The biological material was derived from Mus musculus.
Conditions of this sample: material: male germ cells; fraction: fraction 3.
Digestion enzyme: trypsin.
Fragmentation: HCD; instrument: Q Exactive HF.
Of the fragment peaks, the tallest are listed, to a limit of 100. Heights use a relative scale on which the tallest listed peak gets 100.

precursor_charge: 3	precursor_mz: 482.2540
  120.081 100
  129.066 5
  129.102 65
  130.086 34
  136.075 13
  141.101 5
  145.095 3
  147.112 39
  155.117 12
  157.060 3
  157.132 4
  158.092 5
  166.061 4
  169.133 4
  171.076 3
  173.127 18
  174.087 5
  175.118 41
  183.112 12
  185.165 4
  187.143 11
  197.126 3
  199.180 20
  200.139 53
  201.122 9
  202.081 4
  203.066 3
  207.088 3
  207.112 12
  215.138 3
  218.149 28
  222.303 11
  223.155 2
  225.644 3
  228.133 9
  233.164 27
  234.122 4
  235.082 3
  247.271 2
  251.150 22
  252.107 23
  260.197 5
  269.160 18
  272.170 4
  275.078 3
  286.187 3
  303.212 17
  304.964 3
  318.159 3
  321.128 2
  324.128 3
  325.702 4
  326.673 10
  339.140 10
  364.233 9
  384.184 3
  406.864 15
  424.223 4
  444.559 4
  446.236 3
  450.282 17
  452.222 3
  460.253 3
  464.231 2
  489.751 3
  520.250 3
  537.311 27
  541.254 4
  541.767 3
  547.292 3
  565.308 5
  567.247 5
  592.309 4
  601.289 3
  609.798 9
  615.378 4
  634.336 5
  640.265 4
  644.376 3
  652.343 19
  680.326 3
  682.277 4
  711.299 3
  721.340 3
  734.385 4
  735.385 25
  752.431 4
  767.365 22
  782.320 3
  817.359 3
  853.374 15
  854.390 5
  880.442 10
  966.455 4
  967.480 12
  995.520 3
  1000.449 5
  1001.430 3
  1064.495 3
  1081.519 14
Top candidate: ILHNSLDDSFKR 99%
Modified residues: none
Molecular formula: C63H101N19O20
Error: -4.7 ppm
Bonds covered: 11 of 11
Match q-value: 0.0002
Source protein: S1 RNA-binding domain-containing protein 1 (Srbd1, Q497V5)
Protein's organism: Mus musculus
Measured neutral mass: 1443.740 Da
Stretches of unproven order: none
Matched peaks: 120.081 (F immonium), 175.118 (y_1+), 537.311 (y_4+), 767.365 (y_6+), 199.180 (a_2+), 652.343 (y_5+), 269.160 (y_4++), 450.282 (y_3+), 303.212 (y_2+), 406.864 (y_10+++), 1081.519 (y_9+), 967.480 (y_8+), 326.673 (y_5++), 880.442 (y_7+), 339.140 (internal HNS), 609.798 (y_10++), 364.233 (b_3+), 565.308 (b_5+), 634.336 (y_5-H2O+), 158.092 (y_1-NH3+), 444.559 (y_11+++), 225.644 (y_3++), 547.292 (b_5-H2O+), 1064.495 (y_9-NH3+), 286.187 (y_2-NH3+), 452.222 (internal LHNS), 601.289 (y_10-NH3++), 384.184 (y_6++), 318.159 (y_5-NH3++), 321.128 (internal HNS-H2O)